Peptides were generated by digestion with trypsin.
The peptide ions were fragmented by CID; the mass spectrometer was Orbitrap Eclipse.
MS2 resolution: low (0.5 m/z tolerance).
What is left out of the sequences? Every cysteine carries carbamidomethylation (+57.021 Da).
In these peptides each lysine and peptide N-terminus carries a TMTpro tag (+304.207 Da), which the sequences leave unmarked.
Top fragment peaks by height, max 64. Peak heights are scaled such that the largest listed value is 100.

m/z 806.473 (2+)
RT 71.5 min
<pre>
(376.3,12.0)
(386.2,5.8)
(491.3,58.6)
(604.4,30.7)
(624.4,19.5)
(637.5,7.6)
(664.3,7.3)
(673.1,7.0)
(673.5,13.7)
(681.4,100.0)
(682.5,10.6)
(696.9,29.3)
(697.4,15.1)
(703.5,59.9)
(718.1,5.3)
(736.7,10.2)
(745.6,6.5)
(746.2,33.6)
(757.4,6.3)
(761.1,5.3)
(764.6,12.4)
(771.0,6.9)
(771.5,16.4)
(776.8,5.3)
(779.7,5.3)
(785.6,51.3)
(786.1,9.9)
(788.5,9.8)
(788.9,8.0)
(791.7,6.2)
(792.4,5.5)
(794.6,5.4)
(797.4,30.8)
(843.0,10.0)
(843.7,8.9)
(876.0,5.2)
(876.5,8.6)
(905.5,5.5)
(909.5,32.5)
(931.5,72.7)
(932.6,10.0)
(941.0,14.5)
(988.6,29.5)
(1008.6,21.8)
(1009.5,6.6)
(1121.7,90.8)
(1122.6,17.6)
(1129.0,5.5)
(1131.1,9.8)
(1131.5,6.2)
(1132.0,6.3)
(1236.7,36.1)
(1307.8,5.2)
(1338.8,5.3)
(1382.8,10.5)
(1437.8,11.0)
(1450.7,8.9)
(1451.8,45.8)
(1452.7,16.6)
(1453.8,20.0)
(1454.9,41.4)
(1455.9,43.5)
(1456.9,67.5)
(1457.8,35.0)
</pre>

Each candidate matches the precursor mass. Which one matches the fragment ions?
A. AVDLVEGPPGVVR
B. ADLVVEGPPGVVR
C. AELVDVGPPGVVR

Answer: B, ADLVVEGPPGVVR.

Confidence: confident
Explained peaks: b1 (376.3); b2 (491.3); b3 (604.4); y6 (624.4); y7-NH3 (664.3); y7 (681.4); y7 M+1 (682.5); b4 (703.5); y8-H2O (792.4); prec-H2O 2+ (797.4); y9 (909.5); b6 (931.5); b6 M+1 (932.6); b7 (988.6); y10 (1008.6); y10 M+1 (1009.5); y11 (1121.7); y11 M+1 (1122.6); y12 (1236.7); b11 (1338.8); b12 (1437.8)